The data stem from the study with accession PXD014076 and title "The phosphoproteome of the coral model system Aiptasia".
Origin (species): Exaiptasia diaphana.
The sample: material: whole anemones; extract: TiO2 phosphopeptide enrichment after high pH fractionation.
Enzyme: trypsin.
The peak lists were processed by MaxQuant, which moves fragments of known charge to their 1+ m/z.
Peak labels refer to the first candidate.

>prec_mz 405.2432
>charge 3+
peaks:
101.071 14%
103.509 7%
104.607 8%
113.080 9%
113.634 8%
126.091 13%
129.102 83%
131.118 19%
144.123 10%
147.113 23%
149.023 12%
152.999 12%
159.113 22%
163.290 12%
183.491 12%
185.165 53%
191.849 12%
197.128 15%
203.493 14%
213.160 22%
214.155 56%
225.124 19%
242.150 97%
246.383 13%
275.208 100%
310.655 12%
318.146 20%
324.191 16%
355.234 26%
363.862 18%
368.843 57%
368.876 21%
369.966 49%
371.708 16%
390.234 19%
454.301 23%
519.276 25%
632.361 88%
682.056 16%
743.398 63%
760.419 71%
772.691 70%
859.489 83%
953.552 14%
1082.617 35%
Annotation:
101.071,imm(Q)
129.102,y1-H2O
147.113,y1
185.165,internal-LV-CO
213.160,internal-LV
214.155,a2
225.124,b2-NH3
242.150,b2
275.208,y2
355.234,b3
371.708,y6-H2O++
390.234,y3
454.301,b4
519.276,y4
632.361,y5
743.398,y6-NH3
760.419,y6
859.489,y7
1082.617,y9-H2O
Peptide candidates:
  IQLVQIEDKK 99%
Modifications: none; Calculated mass: 1212.7078 Da; Mass error: -0.0 ppm; Intensity explained: 65%; Backbone bonds with an ion: 8 of 9; From protein: Tropomyosin (A0A913X8Z2); Protein's organism: Exaiptasia diaphana